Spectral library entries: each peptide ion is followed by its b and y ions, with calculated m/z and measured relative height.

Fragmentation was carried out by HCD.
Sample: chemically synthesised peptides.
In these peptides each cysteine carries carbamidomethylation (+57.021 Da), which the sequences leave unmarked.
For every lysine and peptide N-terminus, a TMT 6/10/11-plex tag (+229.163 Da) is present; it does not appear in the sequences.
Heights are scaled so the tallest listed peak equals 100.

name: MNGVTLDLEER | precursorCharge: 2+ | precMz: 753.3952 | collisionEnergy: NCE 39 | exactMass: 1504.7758
m/e	Relative	label
175.12	66	y1
304.16	89	y2
361.21	29	b1
433.20	6	y3
475.25	20	b2
532.28	24	b3
546.29	100	y4
631.34	37	b4
661.32	8	y5
732.39	28	b5
774.40	5	y6
845.48	11	b6
875.45	10	y7
960.50	74	b7
974.52	4	y8
1031.54	11	y9
1073.59	8	b8
1145.58	20	y10
1202.63	13	b9
1331.67	10	b10

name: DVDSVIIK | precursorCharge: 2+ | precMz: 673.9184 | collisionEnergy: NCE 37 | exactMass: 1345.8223
m/e	Relative	label
345.20	70	b1
376.28	79	y1
444.27	21	b2
489.36	55	y2
559.29	100	b3
602.44	47	y3
646.32	53	b4
701.51	10	y4
745.39	72	b5
788.54	48	y5
858.48	66	b6
903.57	21	y6
971.56	27	b7
1002.64	16	y7

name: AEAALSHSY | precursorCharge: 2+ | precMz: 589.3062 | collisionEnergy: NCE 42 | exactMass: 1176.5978
m/e	Relative	label
182.08	5	y1
269.11	3	y2
301.21	9	b1
406.17	3	y3
430.25	29	b2
498.77	2	b8^2
501.29	55	b3
572.32	100	b4
685.41	40	b5
772.44	22	b6